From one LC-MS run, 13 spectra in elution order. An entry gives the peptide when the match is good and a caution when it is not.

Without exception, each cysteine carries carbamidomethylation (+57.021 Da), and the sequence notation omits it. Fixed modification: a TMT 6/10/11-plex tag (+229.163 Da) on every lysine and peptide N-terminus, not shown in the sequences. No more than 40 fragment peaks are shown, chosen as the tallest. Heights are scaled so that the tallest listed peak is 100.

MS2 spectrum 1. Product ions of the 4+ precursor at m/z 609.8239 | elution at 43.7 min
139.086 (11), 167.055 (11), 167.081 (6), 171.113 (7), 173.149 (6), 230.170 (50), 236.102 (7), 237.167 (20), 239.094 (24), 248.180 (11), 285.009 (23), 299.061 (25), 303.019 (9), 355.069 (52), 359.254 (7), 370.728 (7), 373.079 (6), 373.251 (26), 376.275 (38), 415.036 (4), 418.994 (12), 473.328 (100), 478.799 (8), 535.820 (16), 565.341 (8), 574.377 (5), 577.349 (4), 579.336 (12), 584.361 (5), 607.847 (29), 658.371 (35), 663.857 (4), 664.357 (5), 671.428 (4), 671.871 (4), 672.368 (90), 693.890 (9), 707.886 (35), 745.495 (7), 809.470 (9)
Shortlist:
1. SAKPNNSGEAPSS(ph)PTPK [95%]
Elemental formula: C93[13C]12H174N24[15N]3O36P
Bonds covered: 11 of 16
Neutral mass: 2435.266 Da
What each peak is:
mz,ion
230.170,intact tag
237.167,y2++
370.728,y5-H3PO4++
373.251,b3++
376.275,y1
473.328,y2
478.799,b5++
535.820,b6++
574.377,y3
579.336,b7++
607.847,b8++
663.857,b9-NH3++
664.357,b9-NH3++ isotope
671.428,y4
672.368,b9++
707.886,b10++
745.495,b3

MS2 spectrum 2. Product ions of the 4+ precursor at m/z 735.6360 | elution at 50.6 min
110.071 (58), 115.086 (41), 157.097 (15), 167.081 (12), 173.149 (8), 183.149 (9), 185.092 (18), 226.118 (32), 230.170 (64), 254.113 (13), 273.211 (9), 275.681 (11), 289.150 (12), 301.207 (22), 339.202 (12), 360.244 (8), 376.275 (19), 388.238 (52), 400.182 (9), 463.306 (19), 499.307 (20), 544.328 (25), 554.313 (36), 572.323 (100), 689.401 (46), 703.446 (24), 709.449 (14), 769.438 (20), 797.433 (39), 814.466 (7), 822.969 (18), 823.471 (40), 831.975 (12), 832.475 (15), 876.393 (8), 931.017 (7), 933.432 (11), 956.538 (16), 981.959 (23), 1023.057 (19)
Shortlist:
1. ASPSPQPSSQPLQIHRQT(ph)PESK as its M+1 isotope [60%]
2. ASPSPQPSS(ph)QPLQIHRQTPESK as its M+1 isotope [15%]
3. ASPSPQPS(ph)SQPLQIHRQTPESK as its M+1 isotope [15%]
These differ only in where the modification sits.
Neutral mass: 2938.515 Da (M+1 peak)
What each peak is (top candidate):
mz,ion
110.071,imm H
157.097,internal-SP-CO
167.081,internal-SP-H2O
185.092,internal-SP
226.118,internal-PQ
230.170,intact tag
273.211,a1
301.207,b1
339.202,internal-QPL
360.244,a2
376.275,y1
388.238,b2
400.182,internal-QPSS
463.306,y2
544.328,a4
554.313,b4-H2O
572.323,b4
689.401,y4
769.438,a6
797.433,b6
822.969,y12-H3PO4++
823.471,y12-H3PO4++ isotope

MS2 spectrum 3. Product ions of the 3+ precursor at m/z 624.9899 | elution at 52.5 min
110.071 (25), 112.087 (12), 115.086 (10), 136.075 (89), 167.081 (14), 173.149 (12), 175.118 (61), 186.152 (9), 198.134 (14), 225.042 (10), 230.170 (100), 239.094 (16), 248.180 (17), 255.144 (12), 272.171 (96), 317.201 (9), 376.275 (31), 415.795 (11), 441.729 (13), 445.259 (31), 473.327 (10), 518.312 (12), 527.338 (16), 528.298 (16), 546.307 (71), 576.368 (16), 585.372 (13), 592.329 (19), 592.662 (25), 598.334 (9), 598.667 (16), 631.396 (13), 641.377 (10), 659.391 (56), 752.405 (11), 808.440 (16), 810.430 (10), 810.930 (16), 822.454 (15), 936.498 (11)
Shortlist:
1. SGATLYQSQLRS(ph)PR [95%]
Elemental formula: C74[13C]4H131N23[15N]O27P
Bonds covered: 7 of 13
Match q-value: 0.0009
Neutral mass: 1871.948 Da
What each peak is:
mz,ion
112.087,imm R-NH3
136.075,imm Y
175.118,y1
230.170,intact tag
255.144,y2-NH3
272.171,y2
317.201,b1
445.259,b3
518.312,a4
528.298,b4-H2O
546.307,b4
592.329,precursor-H3PO4+++
592.662,precursor-H3PO4+++ isotope
631.396,a5
641.377,b5-H2O
659.391,b5
752.405,b12-H3PO4++
822.454,b6

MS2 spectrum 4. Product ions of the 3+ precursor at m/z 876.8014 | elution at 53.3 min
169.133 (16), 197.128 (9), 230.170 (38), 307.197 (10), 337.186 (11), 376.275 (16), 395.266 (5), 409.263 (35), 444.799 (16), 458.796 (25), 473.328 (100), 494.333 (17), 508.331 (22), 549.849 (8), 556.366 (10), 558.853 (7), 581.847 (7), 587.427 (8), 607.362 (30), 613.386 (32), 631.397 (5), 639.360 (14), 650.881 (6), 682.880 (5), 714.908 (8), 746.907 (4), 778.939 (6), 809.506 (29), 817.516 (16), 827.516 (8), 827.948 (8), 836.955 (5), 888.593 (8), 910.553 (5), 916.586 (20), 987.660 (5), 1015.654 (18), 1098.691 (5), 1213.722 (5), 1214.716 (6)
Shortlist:
1. KTEVVM(ox)NSQQTPVGT(ph)PK as its M+1 isotope [65%]
2. KTEVVM(ox)NSQQT(ph)PVGTPK as its M+1 isotope [20%]
3. KTEVVM(ox)N(deam)S(ph)QQTPVGTPK [10%]
Neutral mass: 2627.382 Da (M+1 peak)
What each peak is (top candidate):
mz,ion
169.133,internal-PV-CO
197.128,internal-PV
230.170,intact tag
307.197,y4-H3PO4++
376.275,y1
409.263,b3++
458.796,b4++
473.328,y2
508.331,b5++
556.366,y3-H3PO4
581.847,b6++
587.427,b1
613.386,y4-H3PO4
809.506,y6-H3PO4
817.516,b3
888.593,a4
910.553,y7-H3PO4
916.586,b4
987.660,a5
1015.654,b5
1098.691,b6-CH4SO

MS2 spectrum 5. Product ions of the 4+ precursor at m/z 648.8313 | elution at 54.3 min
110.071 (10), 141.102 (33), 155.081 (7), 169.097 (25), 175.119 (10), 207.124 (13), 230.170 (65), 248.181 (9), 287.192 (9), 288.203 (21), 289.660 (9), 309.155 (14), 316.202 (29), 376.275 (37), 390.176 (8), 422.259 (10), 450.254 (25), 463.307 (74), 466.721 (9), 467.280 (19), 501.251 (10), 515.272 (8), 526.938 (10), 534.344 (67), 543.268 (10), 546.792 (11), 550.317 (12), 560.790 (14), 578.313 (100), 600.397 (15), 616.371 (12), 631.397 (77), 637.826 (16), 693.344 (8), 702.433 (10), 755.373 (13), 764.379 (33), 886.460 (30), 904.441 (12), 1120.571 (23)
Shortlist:
1. GYQPPNPHPGPSS(ph)PPAAPASK [80%]
2. GYQPPNPHPGPS(ph)SPPAAPASK [20%]
These differ only in where the modification sits.
Neutral mass: 2591.296 Da
What each peak is (top candidate):
mz,ion
110.071,imm H
141.102,internal-PA-CO
155.081,internal-PG
169.097,internal-PA
230.170,intact tag
287.192,b1
309.155,internal-PPN
316.202,y4++
376.275,y1
422.259,a2
450.254,b2
463.307,y2
534.344,y3
543.268,internal-PPNPH
550.317,a3
560.790,b8++
578.313,b3
631.397,y4
637.826,b10++
702.433,y5
764.379,b13-H3PO4++
886.460,b6
1120.571,b8

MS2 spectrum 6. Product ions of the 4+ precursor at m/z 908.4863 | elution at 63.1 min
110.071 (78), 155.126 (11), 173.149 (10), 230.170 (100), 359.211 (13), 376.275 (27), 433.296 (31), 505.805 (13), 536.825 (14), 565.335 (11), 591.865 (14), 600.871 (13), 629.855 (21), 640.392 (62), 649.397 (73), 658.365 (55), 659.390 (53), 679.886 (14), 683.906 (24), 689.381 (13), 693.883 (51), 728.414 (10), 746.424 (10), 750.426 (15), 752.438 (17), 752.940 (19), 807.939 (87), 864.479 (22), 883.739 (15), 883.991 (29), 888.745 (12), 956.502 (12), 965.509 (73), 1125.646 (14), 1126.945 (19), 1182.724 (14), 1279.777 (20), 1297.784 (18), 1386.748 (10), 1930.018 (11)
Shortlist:
1. EKGPTTGEGALDLSDVHSPPKS(ph)PEGK as its M+1 isotope [65%]
2. EKGPTTGEGALDLSDVHS(ph)PPKSPEGK as its M+1 isotope [30%]
These differ only in where the modification sits.
Neutral mass: 3629.916 Da (M+1 peak)
What each peak is (top candidate):
mz,ion
110.071,imm H
230.170,intact tag
359.211,b1
376.275,y1
433.296,y2
536.825,b6++
565.335,b7++
591.865,y7-H3PO4++
629.855,b8++
640.392,y8-H3PO4++
658.365,b9++
659.390,y4
683.906,y9-H3PO4++
689.381,y8++
693.883,b10++
728.414,y5-H3PO4
750.426,b11++
752.438,y10-H3PO4++
752.940,y10-H3PO4++ isotope
807.939,b12++
864.479,b13++
883.739,precursor-H3PO4++++
883.991,precursor-H3PO4++++ isotope
956.502,b15-H2O++
965.509,b15++
1182.724,y7-H3PO4
1279.777,y8-H3PO4
1386.748,b10
1930.018,b15

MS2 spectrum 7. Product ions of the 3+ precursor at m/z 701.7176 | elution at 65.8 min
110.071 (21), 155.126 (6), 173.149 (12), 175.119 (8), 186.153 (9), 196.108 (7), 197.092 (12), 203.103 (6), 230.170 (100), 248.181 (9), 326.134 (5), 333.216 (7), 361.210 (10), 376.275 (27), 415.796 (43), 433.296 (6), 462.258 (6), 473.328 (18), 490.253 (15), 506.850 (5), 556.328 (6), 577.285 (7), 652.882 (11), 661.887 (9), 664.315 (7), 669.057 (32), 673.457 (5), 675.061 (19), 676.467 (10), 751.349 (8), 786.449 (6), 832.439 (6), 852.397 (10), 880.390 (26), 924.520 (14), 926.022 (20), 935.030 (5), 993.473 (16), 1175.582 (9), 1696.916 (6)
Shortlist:
1. EDGGTLGVFS(ph)PKK as its M+1 isotope [20%]
2. EDGGT(ph)LGVFSPKK as its M+1 isotope [10%]
These differ only in where the modification sits.
Neutral mass: 2102.131 Da (M+1 peak)
What each peak is (top candidate):
mz,ion
230.170,intact tag
376.275,y1
415.796,y3++
786.449,y10++

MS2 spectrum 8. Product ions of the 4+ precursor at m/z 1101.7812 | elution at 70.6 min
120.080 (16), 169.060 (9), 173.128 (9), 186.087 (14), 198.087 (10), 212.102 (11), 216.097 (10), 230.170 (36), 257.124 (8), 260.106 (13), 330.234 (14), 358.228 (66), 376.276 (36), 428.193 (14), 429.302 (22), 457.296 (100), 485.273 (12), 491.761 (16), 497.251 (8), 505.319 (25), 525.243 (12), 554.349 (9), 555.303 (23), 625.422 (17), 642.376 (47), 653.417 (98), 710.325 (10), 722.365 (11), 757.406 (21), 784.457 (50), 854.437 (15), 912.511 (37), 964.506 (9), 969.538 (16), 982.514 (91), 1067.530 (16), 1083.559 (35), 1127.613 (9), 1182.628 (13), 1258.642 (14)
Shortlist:
1. QVPVMQGTGMQGASIQGGSQPGGFS(ph)PGQNQVTPQDHEK as its M+1 isotope [80%]
Neutral mass: 4403.096 Da (M+1 peak)
What each peak is:
mz,ion
120.080,imm F
186.087,internal-QG
198.087,internal-SQ-H2O
212.102,internal-PGG
216.097,internal-SQ
230.170,intact tag
257.124,internal-QGA
260.106,internal-MQ
330.234,a1
358.228,b1
376.276,y1
429.302,a2
457.296,b2
491.761,y6++
505.319,y2
525.243,internal-PGQNQ
554.349,b3
625.422,a4
642.376,y3
653.417,b4
757.406,y4
784.457,b5
912.511,b6
964.506,y6-H2O
969.538,b7
982.514,y6
1067.530,y18-H3PO4++
1083.559,y7
1127.613,b9
1182.628,y8
1258.642,b10

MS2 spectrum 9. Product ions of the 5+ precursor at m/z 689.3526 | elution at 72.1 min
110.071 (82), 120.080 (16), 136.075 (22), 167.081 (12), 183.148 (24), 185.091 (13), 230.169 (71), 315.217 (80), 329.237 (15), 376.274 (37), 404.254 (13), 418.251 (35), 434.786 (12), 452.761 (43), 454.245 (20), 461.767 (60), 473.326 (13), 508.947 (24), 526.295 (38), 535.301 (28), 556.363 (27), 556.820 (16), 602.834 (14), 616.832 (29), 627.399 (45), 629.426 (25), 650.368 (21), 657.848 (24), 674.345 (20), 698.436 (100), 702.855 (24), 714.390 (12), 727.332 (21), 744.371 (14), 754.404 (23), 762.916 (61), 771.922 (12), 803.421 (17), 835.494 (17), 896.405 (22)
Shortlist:
1. VINAAHSFYN(deam)GTTTLPISDEDRT(ph)PRK [90%]
Elemental formula: C142[13C]8H239N38[15N]2O50P
Bonds covered: 12 of 25
Neutral mass: 3441.727 Da
What each peak is:
mz,ion
110.071,imm H
120.080,imm F
136.075,imm Y
230.169,intact tag
315.217,y3++
329.237,b1
376.274,y1
418.251,b6++
434.786,y5-H3PO4++
452.761,b7-H2O++
461.767,b7++
526.295,b8-H2O++
535.301,b8++
556.363,b3
556.820,y7-H3PO4++
616.832,b9++
627.399,b4
629.426,y3
657.848,y9-H3PO4++
674.345,b10++
698.436,b5
702.855,b11++
714.390,y10-H3PO4++
744.371,b12-H2O++
762.916,y11-H3PO4++
835.494,b6

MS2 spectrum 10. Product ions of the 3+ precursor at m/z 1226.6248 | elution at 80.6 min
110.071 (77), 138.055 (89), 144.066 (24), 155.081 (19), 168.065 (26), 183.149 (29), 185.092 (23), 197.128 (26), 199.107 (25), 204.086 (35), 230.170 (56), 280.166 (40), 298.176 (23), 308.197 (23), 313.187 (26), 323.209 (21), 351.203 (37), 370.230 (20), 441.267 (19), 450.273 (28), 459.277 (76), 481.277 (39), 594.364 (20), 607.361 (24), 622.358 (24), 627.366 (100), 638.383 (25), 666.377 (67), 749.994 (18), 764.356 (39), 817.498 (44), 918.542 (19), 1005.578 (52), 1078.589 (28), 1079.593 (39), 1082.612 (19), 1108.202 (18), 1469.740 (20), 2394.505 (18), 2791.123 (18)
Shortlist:
1. AS(ph)AGPAPGPVVTAEGLHPSLPSPTGNSTPLGSSK as its M+1 isotope [60%]
Neutral mass: 3676.853 Da (M+1 peak)
What each peak is:
mz,ion
110.071,imm H
230.170,intact tag
280.166,internal-PSL-H2O
298.176,internal-PSL
351.203,internal-PGPV
370.230,b2-H3PO4
441.267,b3-H3PO4
450.273,internal-PGPVV
607.361,y4
666.377,b6-H3PO4
764.356,b6
817.498,y6
918.542,y7
1005.578,y8

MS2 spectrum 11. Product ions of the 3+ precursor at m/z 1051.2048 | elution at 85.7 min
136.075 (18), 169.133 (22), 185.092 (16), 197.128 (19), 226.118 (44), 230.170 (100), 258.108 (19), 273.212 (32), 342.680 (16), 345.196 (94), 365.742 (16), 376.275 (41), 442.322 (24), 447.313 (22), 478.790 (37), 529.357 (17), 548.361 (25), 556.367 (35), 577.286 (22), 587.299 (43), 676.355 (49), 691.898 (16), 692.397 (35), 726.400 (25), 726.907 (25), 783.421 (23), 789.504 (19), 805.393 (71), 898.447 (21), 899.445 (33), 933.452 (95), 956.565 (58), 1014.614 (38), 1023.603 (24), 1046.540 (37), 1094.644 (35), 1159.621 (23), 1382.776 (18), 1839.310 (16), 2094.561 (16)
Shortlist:
1. N(deam)MT(ph)VEQLLTGSPTSPTVEPEKPTR [30%]
Neutral mass: 3150.593 Da
What each peak is:
mz,ion
230.170,intact tag
345.196,b1
365.742,y4++
478.790,y6++
556.367,internal-KPT
691.898,y10++
726.400,y11-H2O++
726.907,y11-NH3++
956.565,y6
1382.776,y10

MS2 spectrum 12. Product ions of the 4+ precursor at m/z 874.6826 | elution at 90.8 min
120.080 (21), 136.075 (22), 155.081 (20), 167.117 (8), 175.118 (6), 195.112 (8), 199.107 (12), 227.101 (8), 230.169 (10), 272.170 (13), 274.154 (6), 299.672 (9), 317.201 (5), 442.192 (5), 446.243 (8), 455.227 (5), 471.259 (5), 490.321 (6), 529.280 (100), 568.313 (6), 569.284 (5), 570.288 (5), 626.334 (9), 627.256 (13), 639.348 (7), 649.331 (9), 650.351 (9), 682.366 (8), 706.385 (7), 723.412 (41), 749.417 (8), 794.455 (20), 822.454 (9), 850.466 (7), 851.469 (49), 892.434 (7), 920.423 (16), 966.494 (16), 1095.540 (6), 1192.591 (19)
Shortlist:
1. SET(ph)PPVPPPPPYLASYPGFPEN(deam)GAPGPPISR [90%]
Elemental formula: C157[13C]4H237N35[15N]O49P
Bonds covered: 11 of 30
Neutral mass: 3494.701 Da
What each peak is:
mz,ion
120.080,imm F
136.075,imm Y
155.081,internal-PG
167.117,internal-PP-CO
175.118,y1
195.112,internal-PP
199.107,internal-PE-CO
227.101,internal-PE
230.169,intact tag
317.201,b1
446.243,b2
455.227,internal-PPPY
471.259,internal-PPYL
529.280,b3-H3PO4
568.313,internal-PPPYL
626.334,b4-H3PO4
627.256,b3
639.348,internal-PPPYLA
649.331,internal-PPPPPY
706.385,y7-NH3
723.412,y7
794.455,y8
822.454,b6-H3PO4
851.469,y9
892.434,a6
920.423,b6
966.494,y10
1095.540,y11
1192.591,y12

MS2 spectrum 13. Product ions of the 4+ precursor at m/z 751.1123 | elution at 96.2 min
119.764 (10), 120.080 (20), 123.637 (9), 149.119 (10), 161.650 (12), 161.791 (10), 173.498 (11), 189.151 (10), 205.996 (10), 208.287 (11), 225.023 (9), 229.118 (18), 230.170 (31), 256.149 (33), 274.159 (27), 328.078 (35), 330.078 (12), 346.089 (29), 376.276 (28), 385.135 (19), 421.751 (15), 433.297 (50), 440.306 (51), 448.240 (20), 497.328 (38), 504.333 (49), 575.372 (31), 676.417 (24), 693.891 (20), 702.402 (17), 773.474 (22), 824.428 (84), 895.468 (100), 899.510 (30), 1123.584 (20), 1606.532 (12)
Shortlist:
1. PIGPDDAIDALSSDFTCGS(ph)PTAAGK [98%]
Elemental formula: C120[13C]8H204N29[15N]2O47PS
Bonds covered: 11 of 24
Neutral mass: 3000.420 Da
What each peak is:
mz,ion
120.080,imm F
229.118,internal-ID
230.170,intact tag
376.276,y1
385.135,internal-GPDD
421.751,y7-H3PO4++
433.297,y2
440.306,b2
497.328,b3
504.333,y3
575.372,y4
676.417,y5
773.474,y6
824.428,b6
895.468,b7
899.510,y8-H3PO4
1123.584,b9

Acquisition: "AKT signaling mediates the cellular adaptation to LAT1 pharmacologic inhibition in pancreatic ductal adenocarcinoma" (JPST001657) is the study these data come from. Derived from Homo sapiens. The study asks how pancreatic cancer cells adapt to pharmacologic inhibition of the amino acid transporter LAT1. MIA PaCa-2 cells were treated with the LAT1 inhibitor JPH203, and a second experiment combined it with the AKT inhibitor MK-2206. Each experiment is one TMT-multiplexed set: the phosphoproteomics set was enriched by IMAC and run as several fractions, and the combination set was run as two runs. The proteins underwent trypsin digestion. Instrument of acquisition: Q Exactive.